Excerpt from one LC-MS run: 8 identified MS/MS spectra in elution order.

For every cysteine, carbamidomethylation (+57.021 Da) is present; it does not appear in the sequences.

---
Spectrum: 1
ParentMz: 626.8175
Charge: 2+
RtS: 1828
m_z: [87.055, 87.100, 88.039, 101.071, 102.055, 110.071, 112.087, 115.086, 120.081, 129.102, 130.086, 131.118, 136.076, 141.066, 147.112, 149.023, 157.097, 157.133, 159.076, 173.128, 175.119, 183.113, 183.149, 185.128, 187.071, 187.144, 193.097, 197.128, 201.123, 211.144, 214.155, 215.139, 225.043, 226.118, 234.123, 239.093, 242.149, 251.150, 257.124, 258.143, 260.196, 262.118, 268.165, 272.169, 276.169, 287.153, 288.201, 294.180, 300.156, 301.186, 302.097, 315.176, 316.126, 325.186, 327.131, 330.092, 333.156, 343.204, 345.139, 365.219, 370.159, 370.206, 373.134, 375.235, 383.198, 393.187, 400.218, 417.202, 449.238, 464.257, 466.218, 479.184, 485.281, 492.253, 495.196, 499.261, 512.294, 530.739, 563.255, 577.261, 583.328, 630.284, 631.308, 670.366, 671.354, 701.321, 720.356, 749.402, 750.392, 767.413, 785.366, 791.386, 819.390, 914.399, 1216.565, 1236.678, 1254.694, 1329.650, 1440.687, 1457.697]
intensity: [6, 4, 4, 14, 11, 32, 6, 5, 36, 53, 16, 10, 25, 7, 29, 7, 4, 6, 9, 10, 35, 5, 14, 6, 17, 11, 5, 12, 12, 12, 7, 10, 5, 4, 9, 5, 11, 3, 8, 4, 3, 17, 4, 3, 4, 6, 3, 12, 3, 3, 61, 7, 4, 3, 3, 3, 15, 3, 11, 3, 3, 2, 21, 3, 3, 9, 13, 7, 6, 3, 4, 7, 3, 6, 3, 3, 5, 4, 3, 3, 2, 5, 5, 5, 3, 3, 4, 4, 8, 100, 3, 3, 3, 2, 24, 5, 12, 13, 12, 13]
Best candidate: ADDAIPSAHVTR (confidence 99%)
Molecular formula: C52H85N17O19
Calculated mass: 1251.6208 Da
Ion assignments: 88.039 is immonium D; 110.071 is immonium H; 112.087 is immonium R-NH3; 159.076 is a2; 175.119 is y1; 187.071 is b2; 276.169 is y2; 300.156 is int DAI; 302.097 is b3; 345.139 is a4; 373.134 is b4; 375.235 is y3; 393.187 is int PSAH; 492.253 is int PSAHV; 512.294 is y4; 583.328 is y5; 670.366 is y6; 749.402 is y7-H2O; 750.392 is y7-NH3; 767.413 is y7

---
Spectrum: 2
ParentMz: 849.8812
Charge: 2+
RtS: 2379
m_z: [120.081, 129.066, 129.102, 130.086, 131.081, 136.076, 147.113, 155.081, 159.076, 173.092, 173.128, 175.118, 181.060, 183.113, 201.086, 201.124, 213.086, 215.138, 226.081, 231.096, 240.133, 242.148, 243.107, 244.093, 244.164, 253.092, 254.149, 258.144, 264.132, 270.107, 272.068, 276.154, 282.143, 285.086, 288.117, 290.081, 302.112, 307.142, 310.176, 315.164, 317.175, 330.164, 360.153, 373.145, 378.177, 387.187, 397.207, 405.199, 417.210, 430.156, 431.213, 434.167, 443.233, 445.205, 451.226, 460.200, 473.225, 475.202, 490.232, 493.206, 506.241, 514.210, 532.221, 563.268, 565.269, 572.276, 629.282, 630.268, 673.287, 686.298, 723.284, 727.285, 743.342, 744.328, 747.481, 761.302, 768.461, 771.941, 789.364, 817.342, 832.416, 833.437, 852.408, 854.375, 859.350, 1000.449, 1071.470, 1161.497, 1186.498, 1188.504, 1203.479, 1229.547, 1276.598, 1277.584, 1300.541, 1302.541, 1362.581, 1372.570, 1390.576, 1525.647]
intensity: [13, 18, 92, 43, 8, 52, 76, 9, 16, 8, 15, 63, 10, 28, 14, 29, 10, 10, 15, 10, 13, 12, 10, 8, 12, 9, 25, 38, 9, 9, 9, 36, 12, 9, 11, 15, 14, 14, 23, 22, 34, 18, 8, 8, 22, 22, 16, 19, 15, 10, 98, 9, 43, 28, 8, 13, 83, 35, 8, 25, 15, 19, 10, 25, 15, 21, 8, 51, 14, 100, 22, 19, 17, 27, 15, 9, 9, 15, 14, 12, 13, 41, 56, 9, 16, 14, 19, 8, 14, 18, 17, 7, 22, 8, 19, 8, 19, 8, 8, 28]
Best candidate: ECWERPTTQNSYK (confidence 99%)
Molecular formula: C72H107N21O25S
Calculated mass: 1697.7468 Da
Ion assignments: 129.102 is y1-H2O; 130.086 is y1-NH3; 136.076 is immonium Y; 147.113 is y1; 272.068 is b2-H2O; 290.081 is b2; 310.176 is y2; 397.207 is y3; 686.298 is b11-H2O++; 761.302 is b5; 1188.504 is b9; 1302.541 is b10; 1372.570 is b11-NH3

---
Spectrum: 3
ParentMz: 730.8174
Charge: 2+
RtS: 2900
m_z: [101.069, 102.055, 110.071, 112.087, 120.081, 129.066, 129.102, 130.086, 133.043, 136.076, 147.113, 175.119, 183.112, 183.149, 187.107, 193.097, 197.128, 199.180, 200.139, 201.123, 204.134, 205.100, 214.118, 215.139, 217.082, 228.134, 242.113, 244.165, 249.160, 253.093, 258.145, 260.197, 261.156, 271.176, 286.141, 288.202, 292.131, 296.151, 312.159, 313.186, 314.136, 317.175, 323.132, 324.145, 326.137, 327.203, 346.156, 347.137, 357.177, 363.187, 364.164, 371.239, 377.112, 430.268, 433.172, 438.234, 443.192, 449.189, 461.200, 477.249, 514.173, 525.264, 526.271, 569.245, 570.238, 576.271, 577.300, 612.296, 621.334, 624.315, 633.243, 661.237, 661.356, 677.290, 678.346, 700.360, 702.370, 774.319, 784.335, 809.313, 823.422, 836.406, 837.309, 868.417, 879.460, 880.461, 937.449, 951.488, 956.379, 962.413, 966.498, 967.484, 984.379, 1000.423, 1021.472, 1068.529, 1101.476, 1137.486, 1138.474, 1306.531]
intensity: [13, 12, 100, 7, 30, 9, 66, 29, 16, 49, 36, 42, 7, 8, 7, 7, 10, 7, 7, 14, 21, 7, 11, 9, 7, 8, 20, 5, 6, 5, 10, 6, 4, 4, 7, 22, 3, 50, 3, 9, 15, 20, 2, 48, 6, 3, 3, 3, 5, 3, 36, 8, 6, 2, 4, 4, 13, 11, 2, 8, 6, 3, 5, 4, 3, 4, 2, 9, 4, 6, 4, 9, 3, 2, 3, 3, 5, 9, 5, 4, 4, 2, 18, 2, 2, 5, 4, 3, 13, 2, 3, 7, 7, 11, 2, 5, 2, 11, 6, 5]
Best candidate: HWHSECFLCGK (confidence 90%)
Molecular formula: C64H89N19O17S2
Calculated mass: 1459.6125 Da
Ion assignments: 102.055 is immonium E; 110.071 is immonium H; 120.081 is immonium F; 129.102 is y1-H2O; 130.086 is y1-NH3; 133.043 is immonium C(cam); 147.113 is y1; 187.107 is y2-NH3; 204.134 is y2; 217.082 is int SE; 296.151 is a2; 324.145 is b2; 346.156 is y3-H2O; 347.137 is y3-NH3; 364.164 is y3; 377.112 is int SEC; 443.192 is b3-H2O; 461.200 is b3; 477.249 is y4; 514.173 is int HSEC; 569.245 is y9++; 624.315 is y5; 809.313 is a6; 837.309 is b6; 956.379 is a7; 984.379 is b7; 1000.423 is y8; 1137.486 is y9; 1306.531 is y10-NH3
Probable co-eluting peptide: ASTMTSGPISSYQK (2+), giving 438.234 is y3; 525.264 is y4; 612.296 is y5; 879.460 is y8

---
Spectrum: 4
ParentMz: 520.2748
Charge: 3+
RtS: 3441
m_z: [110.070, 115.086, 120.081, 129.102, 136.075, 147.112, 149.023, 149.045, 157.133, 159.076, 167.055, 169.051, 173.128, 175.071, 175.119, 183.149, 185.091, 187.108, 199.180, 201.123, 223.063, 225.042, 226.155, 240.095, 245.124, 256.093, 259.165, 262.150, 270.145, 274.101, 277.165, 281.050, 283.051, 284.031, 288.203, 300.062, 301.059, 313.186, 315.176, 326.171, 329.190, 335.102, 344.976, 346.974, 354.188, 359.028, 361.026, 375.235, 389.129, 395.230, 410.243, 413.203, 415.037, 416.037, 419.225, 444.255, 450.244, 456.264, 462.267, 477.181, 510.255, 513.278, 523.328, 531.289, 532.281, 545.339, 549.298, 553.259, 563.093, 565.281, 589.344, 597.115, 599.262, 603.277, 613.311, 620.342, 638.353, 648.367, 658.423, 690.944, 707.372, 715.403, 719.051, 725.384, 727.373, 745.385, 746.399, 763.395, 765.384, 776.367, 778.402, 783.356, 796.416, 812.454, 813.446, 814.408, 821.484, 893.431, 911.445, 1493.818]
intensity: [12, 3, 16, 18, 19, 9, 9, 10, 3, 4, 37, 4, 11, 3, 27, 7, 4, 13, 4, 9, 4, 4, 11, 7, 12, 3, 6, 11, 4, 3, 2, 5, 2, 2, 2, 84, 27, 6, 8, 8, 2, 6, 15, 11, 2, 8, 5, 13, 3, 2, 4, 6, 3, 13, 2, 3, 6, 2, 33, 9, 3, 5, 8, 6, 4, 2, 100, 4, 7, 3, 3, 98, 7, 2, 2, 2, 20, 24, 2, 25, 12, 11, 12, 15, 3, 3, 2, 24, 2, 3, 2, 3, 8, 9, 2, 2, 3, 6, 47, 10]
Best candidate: KPSPIDSADVSSLSR (confidence 99%)
Molecular formula: C65H111N19O25
Calculated mass: 1557.7999 Da
Ion assignments: 175.119 is y1; 226.155 is b2; 245.124 is y2-NH3; 256.093 is int DSA-H2O; 262.150 is y2; 274.101 is int DSA; 313.186 is b3; 326.171 is int PID; 354.188 is b7-H2O++; 375.235 is y3; 389.129 is int DSAD; 395.230 is int PSPI; 410.243 is b4; 413.203 is int SPID; 444.255 is y4-H2O; 462.267 is y4; 510.255 is int PSPID; 523.328 is b5; 531.289 is y5-H2O; 549.298 is y5; 599.262 is int PIDSAD; 620.342 is b6-H2O; 638.353 is b6; 648.367 is y6; 707.372 is b7-H2O; 725.384 is b7; 745.385 is y7-H2O; 763.395 is y7; 778.402 is b8-H2O; 796.416 is b8; 893.431 is b9-H2O; 911.445 is b9

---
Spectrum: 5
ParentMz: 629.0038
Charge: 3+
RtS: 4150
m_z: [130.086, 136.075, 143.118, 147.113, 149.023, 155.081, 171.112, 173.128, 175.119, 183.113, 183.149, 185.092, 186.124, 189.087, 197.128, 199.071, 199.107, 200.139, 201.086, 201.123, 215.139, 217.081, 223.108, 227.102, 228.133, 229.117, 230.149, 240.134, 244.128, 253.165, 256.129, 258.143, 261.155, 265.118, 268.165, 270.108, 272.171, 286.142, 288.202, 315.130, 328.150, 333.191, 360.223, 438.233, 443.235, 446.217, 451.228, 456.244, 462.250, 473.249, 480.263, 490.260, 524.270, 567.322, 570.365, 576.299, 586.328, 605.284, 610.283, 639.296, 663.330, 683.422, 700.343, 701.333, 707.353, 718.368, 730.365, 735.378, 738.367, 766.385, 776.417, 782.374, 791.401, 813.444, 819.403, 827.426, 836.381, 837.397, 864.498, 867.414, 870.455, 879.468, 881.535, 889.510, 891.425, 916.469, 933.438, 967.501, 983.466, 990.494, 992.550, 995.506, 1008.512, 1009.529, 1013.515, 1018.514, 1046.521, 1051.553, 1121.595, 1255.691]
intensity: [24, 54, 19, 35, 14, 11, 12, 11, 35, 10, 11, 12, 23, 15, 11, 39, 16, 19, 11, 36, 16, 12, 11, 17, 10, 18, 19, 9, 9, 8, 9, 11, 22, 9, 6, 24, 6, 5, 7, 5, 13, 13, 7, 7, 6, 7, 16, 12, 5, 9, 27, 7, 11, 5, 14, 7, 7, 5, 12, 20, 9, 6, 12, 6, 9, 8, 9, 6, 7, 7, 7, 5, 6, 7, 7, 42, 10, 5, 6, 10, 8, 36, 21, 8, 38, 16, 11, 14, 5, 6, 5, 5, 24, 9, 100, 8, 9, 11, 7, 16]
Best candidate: FGKFPSAVTHNEPLVNK (confidence 90%)
Molecular formula: C87H133N23O24
Calculated mass: 1883.9894 Da
Ion assignments: 130.086 is y1-NH3; 147.113 is y1; 244.128 is y2-NH3; 261.155 is y2; 333.191 is b3; 360.223 is y3; 462.250 is b4-H2O; 480.263 is b4; 570.365 is y5; 735.378 is b7; 813.444 is y7; 1051.553 is y9

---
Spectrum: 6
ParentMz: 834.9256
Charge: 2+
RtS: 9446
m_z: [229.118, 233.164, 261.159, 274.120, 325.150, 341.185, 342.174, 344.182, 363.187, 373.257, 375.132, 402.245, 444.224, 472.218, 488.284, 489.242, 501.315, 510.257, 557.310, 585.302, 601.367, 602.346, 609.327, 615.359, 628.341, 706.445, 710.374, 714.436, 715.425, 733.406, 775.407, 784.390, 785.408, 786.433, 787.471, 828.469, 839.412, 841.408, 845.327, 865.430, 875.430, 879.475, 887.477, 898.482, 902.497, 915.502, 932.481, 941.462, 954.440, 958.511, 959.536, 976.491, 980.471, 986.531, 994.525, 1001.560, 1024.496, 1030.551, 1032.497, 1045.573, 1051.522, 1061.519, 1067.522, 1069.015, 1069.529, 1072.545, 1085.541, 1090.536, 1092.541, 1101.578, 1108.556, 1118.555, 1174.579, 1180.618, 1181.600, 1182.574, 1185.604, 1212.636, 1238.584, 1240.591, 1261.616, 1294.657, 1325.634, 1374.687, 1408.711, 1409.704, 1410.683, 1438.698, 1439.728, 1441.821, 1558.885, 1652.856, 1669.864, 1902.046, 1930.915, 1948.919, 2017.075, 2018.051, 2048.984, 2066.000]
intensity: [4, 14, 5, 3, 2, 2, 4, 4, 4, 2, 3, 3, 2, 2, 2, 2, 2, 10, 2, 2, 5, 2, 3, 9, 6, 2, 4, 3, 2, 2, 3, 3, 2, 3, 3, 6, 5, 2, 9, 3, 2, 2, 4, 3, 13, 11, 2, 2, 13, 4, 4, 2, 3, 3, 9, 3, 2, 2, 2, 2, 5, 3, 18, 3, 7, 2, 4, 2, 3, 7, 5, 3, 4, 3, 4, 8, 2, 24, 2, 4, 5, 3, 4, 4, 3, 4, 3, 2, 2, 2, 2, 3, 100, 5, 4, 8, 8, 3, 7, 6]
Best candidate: FINNLLDETVFSEK (confidence 99%)
Molecular formula: C76H117N17O25
Calculated mass: 1667.8407 Da
Ion assignments: 233.164 is a2; 261.159 is b2; 363.187 is y3; 472.218 is b4-NH3; 489.242 is b4; 510.257 is y4; 585.302 is b5-NH3; 609.327 is y5; 710.374 is y6; 715.425 is b6; 839.412 is y7; 941.462 is b8-H2O; 954.440 is y8; 1067.522 is y9; 1180.618 is y10; 1294.657 is y11; 1408.711 is y12; 1409.704 is y12 isotope

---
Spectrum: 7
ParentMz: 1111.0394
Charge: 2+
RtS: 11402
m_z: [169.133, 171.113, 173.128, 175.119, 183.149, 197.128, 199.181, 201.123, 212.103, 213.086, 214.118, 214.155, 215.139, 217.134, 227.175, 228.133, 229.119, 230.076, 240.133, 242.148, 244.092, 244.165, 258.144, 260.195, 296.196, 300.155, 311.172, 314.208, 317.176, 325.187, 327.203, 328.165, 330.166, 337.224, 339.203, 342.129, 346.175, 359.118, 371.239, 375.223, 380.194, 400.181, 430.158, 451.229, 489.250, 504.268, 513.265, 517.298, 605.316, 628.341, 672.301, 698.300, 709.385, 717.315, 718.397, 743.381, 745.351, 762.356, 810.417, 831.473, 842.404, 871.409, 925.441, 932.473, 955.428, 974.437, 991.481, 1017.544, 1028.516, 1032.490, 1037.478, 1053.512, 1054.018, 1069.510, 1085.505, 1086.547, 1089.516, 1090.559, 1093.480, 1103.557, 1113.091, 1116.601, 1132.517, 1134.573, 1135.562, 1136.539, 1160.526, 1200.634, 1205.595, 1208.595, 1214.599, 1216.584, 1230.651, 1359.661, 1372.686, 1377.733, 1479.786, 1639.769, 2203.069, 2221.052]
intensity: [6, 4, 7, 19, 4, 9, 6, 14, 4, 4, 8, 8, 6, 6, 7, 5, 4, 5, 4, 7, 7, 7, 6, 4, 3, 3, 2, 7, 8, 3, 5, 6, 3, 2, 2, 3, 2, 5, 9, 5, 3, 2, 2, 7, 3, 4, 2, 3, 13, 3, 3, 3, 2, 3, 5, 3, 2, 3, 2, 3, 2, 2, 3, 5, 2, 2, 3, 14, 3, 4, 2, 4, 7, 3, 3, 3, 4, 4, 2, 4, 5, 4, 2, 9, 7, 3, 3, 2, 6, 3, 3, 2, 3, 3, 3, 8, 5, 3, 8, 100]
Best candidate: AAENDELTFNVGEIITEVEK (confidence 90%)
Molecular formula: C96H153N23O37
Calculated mass: 2220.0798 Da
Ion assignments: 258.144 is y2-H2O; 375.223 is y3; 504.268 is y4; 605.316 is y5; 718.397 is y6; 831.473 is y7; 1017.544 is y9; 1116.601 is y10; 1230.651 is y11; 1377.733 is y12

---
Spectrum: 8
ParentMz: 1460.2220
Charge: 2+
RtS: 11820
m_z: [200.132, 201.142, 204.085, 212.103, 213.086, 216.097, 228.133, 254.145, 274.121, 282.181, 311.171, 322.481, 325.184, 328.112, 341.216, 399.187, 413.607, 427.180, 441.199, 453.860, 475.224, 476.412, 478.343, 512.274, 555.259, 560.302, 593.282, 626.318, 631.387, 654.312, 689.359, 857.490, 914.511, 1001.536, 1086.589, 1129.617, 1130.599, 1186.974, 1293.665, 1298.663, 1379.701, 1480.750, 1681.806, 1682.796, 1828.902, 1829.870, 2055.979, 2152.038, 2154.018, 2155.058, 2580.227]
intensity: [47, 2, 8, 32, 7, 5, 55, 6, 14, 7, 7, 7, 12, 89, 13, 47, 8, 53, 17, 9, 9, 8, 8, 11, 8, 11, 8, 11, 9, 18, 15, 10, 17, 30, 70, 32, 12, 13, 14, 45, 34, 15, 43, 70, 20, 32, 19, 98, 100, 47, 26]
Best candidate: NILPDDVPNLFSNTSYQSGPEMVILR (confidence 90%)
Molecular formula: C129H203N33O42S
Calculated mass: 2918.4484 Da
Ion assignments: 228.133 is b2; 311.171 is int VPN; 325.184 is int PNL; 328.112 is int PDD; 341.216 is b3; 427.180 is int PDDV; 441.199 is int LPDD; 631.387 is y5; 857.490 is y7; 914.511 is y8; 1001.536 is y9; 1129.617 is y10; 1379.701 is y12; 1480.750 is y13; 1681.806 is y15; 1682.796 is y15 isotope; 1828.902 is y16; 2055.979 is y18

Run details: Sample source (organism): Schistosoma mansoni. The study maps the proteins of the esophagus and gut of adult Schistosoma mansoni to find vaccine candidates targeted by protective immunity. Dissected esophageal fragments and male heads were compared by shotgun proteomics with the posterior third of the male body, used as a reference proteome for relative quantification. Sample conditions: material: male head; time: adult, 45 days after mouse infection; sex: male. Protease: trypsin.